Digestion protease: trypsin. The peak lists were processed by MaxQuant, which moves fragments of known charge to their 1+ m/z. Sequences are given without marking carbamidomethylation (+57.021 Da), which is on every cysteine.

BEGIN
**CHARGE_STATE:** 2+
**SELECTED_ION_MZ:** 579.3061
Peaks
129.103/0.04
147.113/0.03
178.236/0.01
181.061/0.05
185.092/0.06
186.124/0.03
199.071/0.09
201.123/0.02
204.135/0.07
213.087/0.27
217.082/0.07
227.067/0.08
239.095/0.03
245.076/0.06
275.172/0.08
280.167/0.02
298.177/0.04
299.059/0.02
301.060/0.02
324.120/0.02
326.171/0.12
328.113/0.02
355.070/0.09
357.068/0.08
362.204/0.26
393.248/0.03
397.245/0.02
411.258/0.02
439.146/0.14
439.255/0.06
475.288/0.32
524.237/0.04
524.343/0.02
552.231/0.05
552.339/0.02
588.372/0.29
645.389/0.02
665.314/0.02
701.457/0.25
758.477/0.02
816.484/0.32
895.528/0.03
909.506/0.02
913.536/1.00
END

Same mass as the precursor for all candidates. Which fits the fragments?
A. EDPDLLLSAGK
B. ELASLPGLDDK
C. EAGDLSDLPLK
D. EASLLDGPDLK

Candidate A. Matches (b and y ions) = 10 for A, 1 for B, 2 for C and 1 for D.

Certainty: 0.99
Peak labels: y1-H2O = 129.103, y1 = 147.113, internal DP-CO = 185.092, y2-H2O = 186.124, internal LS = 201.123, y2 = 204.135, internal DP = 213.087, a2 = 217.082, b2-H2O = 227.067, b2 = 245.076, y3 = 275.172, b3-H2O = 324.120, internal PDL = 326.171, internal DPD = 328.113, y4 = 362.204, b4-H2O = 439.146, internal PDLL = 439.255, y5 = 475.288, b5-H2O = 552.231, internal PDLLL = 552.339, y6 = 588.372, b6-H2O = 665.314, y7 = 701.457, y8 = 816.484, y9-H2O = 895.528, y9 = 913.536